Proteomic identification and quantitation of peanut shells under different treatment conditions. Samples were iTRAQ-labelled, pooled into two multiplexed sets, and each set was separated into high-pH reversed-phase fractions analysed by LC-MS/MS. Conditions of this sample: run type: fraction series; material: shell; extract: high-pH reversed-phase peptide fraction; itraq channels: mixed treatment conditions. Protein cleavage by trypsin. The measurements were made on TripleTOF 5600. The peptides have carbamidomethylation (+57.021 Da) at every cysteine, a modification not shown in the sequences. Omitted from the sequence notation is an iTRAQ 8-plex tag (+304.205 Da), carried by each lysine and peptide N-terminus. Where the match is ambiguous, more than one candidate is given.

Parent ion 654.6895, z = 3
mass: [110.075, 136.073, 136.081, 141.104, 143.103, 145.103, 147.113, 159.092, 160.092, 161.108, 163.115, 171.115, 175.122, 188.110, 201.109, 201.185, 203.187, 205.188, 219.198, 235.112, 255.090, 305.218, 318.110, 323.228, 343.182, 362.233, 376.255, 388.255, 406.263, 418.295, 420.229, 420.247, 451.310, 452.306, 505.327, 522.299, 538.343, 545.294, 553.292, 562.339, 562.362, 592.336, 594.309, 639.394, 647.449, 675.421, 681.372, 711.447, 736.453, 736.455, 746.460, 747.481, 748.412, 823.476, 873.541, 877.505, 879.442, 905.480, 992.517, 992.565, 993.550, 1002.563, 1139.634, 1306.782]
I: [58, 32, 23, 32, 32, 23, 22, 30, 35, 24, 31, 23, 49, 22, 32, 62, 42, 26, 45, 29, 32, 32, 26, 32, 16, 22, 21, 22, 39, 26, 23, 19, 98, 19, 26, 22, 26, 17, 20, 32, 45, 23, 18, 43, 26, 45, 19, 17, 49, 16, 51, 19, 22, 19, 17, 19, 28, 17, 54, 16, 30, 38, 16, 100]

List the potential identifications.
TVGIAMDFSPTSK (0.99)

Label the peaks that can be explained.
451.310 y1, 538.343 y2, 639.394 y3, 736.453 y4, 823.476 y5, 406.263 b1, 505.327 b2, 562.339 b3, 675.421 b4, 746.460 b5, 877.505 b6, 992.517 b7, 318.110 AMD internal

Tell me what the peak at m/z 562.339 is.
You are looking at b3 at m/z 562.339, which corresponds to the first 3 residues (TVG), charge 1+.

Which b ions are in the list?
b1, b2, b3, b4, b5, b6 and b7.